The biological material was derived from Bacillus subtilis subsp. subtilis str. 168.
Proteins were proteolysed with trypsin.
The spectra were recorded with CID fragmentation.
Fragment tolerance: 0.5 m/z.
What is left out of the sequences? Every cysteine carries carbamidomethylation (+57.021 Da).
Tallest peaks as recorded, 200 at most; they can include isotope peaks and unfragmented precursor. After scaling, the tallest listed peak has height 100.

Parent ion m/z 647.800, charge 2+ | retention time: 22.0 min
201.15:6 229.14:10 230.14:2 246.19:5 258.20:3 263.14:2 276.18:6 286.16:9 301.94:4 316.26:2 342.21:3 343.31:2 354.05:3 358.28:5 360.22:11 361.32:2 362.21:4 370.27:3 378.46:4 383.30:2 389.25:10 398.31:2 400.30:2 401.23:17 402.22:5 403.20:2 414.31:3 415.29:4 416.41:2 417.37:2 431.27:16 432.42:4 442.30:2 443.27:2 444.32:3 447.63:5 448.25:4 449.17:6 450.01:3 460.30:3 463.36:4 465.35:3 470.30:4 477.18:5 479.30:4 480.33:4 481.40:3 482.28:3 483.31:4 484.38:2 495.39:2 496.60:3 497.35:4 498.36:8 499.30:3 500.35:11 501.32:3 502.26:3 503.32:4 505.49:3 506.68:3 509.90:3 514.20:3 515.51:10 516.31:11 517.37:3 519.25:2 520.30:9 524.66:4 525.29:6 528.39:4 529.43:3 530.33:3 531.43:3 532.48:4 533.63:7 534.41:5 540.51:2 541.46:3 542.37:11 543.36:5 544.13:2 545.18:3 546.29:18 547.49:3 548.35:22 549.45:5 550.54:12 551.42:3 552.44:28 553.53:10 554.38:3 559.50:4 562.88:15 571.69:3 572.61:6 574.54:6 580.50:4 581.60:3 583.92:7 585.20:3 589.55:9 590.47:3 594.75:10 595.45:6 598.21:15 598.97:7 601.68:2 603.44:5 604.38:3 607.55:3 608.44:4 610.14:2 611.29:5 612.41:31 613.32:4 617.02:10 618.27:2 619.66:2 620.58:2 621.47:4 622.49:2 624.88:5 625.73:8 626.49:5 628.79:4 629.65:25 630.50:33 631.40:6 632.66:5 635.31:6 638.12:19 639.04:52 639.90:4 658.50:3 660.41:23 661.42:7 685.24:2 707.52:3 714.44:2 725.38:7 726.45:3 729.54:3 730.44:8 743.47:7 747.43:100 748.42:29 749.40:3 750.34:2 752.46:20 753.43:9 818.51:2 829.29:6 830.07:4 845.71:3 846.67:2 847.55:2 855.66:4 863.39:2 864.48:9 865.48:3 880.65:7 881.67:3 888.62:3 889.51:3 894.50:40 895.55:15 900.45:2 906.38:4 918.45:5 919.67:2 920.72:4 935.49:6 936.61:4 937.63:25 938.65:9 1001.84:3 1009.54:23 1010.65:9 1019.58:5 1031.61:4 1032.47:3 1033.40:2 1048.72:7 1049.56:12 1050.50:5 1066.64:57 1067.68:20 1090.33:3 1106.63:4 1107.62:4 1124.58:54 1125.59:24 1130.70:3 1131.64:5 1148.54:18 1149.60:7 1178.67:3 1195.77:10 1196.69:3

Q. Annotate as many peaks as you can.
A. 747.43 y7, 1124.58 y10, 639.04 parent-H2O++, 894.50 y8, 748.42 y7 13C, 1125.59 y10 13C, 660.41 y6, 1009.54 y9, 548.35 b5, 1148.54 b11, 546.29 y5, 401.23 b4, 431.27 y4, 895.55 y8 13C, 562.88 y10++, 1049.56 b10, 360.22 y3, 229.14 y2-NH3, 864.48 b8, 1010.65 y9 13C, 520.30 a5, 286.16 b3, 1149.60 b11 13C, 661.42 y6 13C, 935.49 b9, 635.31 b6, 549.45 b5 13C, 918.45 b9-NH3, 1050.50 b10 13C, 402.22 b4 13C, 246.19 y2, 432.42 y4 13C, 936.61 b9 13C, 547.49 y5 13C, 865.48 b8 13C, 530.33 b5-H2O, 258.20 a3, 361.32 y3 13C

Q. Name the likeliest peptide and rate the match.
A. VADDFSNDANVK
Match confidence: confident, 99%

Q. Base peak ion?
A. What appears at m/z 747.43 is y7, namely the last 7 residues (SNDANVK), charge 1+.

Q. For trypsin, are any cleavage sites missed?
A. No missed cleavages.

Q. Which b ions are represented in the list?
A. b3, b4, b5, b6, b8, b9, b10 and b11.